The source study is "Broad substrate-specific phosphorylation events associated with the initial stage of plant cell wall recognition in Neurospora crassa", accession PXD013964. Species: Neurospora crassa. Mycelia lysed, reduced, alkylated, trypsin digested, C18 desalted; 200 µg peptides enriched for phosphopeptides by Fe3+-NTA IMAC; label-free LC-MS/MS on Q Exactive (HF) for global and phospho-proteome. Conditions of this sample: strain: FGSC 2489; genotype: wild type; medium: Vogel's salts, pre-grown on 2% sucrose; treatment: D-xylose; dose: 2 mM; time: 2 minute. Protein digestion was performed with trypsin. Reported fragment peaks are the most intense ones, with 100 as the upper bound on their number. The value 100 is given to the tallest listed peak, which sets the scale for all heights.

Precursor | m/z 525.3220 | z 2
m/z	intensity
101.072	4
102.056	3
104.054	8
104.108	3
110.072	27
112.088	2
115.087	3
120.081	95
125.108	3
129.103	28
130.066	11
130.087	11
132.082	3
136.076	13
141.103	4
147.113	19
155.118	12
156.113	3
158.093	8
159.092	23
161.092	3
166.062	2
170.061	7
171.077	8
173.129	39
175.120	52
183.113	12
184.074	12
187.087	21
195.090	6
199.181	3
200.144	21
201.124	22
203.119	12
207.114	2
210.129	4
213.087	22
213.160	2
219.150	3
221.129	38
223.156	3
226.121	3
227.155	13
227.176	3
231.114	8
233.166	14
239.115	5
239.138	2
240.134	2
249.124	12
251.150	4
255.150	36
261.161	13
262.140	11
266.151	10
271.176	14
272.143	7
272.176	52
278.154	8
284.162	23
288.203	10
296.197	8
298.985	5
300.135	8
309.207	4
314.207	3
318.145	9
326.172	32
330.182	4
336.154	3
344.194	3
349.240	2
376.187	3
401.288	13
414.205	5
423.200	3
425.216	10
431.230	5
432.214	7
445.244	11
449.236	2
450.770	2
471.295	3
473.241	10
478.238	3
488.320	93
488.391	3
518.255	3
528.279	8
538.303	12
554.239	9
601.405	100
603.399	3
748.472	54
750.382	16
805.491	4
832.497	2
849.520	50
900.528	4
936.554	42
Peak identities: 175.120 is y1, 288.203 is y2, 401.288 is y3, 488.320 is y4, 601.405 is y5, 748.472 is y6, 849.520 is y7, 936.554 is y8, 201.124 is b2, 449.236 is b4, 158.093 is y1-NH3, 271.176 is y2-NH3, 471.295 is y4-NH3, 832.497 is y7-NH3, 183.113 is b2-H2O, 284.162 is b3-H2O, 431.230 is b4-H2O, 173.129 is a2, 199.181 is internal IL-CO, 221.129 is internal TF-CO, 227.176 is internal IL, 231.114 is internal TF-H2O, 233.166 is internal FL-CO, 249.124 is internal TF, 261.161 is internal FL, 296.197 is internal LSI-H2O, 314.207 is internal LSI, 318.145 is internal STF-H2O, 336.154 is internal STF, 112.088 is imm R-NH3, 120.081 is imm F
Proposed sequence: LSTFLSILR
Match confidence: 99%
Mods: none; Mass error: +1.3 ppm; Explained intensity: 54%; Bond coverage: 8 of 8; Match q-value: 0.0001; Stretches of unproven order: none